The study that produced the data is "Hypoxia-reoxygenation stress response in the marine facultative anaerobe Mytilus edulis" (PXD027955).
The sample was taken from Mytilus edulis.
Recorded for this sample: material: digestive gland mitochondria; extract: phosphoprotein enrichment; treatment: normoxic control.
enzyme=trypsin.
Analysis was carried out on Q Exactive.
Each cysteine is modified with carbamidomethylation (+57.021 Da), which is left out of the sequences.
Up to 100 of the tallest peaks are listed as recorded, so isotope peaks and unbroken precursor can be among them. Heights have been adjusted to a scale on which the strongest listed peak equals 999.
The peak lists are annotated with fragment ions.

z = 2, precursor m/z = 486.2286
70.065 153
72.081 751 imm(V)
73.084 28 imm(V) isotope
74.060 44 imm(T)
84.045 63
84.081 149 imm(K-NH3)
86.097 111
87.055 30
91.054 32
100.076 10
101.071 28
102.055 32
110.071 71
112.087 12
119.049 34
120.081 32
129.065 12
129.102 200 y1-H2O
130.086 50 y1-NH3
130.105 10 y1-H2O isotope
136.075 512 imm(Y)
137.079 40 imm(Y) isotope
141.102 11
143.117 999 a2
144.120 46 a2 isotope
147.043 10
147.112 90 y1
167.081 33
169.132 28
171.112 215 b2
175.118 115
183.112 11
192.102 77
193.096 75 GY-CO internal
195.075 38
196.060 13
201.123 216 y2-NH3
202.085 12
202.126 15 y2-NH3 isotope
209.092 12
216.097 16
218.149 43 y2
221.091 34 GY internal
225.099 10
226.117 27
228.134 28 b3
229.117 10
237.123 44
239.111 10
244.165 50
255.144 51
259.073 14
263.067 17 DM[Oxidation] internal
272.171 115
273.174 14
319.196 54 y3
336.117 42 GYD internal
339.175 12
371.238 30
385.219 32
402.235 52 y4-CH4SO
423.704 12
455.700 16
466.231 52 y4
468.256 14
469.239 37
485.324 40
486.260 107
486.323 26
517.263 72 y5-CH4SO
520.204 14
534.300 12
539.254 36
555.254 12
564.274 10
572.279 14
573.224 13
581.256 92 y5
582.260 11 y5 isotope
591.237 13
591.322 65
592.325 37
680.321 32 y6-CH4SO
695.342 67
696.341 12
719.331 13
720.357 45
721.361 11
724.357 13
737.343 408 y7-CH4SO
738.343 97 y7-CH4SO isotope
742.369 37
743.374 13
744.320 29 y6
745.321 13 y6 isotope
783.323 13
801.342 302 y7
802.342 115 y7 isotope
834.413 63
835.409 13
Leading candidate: AVGYDM[Oxidation]TAK
How sure: 0.99
Modifications: oxidation on M6; Monoisotopic mass: 970.4430 Da; Precursor mass error: -0.3 ppm; Share of listed intensity explained: 69%; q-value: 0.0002; Neutral mass: 970.443 Da
Likely interfering peptide: YTNNKNEGYVPR [z=3] - y1 = 175.118, y2 = 272.171, y3 = 371.238, y4 = 534.300, y5 = 591.322, y7 = 834.413